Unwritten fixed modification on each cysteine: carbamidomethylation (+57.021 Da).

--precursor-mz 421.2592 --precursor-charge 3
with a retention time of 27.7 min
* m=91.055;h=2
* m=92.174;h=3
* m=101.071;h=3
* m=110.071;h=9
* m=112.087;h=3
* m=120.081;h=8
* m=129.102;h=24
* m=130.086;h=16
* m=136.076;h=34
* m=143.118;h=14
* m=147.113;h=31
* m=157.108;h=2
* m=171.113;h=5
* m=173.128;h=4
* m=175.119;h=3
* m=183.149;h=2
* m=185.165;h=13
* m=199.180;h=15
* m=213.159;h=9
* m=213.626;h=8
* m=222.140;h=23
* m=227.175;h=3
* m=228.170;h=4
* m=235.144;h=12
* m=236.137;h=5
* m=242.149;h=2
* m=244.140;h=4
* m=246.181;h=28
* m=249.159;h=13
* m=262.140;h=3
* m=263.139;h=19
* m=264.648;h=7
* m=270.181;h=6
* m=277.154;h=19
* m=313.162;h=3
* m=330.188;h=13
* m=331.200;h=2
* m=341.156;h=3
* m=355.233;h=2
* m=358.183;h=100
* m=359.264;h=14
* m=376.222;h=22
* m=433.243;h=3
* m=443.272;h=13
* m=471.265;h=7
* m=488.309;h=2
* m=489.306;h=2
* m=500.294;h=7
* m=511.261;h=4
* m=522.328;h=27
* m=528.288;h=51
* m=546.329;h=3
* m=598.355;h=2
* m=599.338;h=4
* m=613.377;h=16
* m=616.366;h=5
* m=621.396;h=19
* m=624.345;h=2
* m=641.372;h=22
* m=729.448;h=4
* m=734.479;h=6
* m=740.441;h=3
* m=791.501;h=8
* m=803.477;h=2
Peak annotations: 112.087 (imm. R-NH3), 129.102 (y1-H2O), 130.086 (y1-NH3), 136.076 (imm. Y), 143.118 (int IG-CO), 147.113 (y1), 171.113 (int IG), 185.165 (int LV-CO), 213.159 (int LV), 228.170 (y2-H2O), 235.144 (int VY-CO), 236.137 (b4^2+), 244.140 (b2), 246.181 (y2), 249.159 (int YL-CO), 263.139 (int VY), 264.648 (b5^2+), 270.181 (int GLV), 277.154 (int YL), 330.188 (a3), 341.156 (b3-NH3), 358.183 (b3), 359.264 (y3), 376.222 (int LVY), 433.243 (int GLVY), 443.272 (a4), 471.265 (b4), 489.306 (int LVYL), 500.294 (a5), 511.261 (b5-NH3), 522.328 (y4), 528.288 (b5), 613.377 (a6), 621.396 (y5), 624.345 (b6-NH3), 641.372 (b6), 734.479 (y6), 740.441 (b7), 791.501 (y7)
Possible identities:
  RSNIGLVYLVK: confident
Modified residues: none
Calculated monoisotopic mass: 1260.7554 Da
Mass error: +0.3 ppm
Bond coverage: 9 of 10
Protein match: Na(+)-translocating NADH-quinone reductase subunit C (nqrC, B6EIC5)
Position in protein: 117-127
Neutral mass: 1260.756 Da
Order not fixed by the main ion series: R1-S2

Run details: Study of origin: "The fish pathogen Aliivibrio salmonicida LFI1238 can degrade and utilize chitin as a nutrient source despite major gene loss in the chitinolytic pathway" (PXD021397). Taxonomy: Aliivibrio salmonicida LFI1238. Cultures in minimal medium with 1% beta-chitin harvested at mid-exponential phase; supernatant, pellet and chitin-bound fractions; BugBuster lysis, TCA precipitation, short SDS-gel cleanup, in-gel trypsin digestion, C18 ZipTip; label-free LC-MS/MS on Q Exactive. Recorded for this sample: strain: LFI1238; medium: minimal medium with 1% beta-chitin as sole carbon source; time: mid-exponential phase. enzyme=trypsin. The instrument in this experiment was Q Exactive; ions were fragmented by HCD.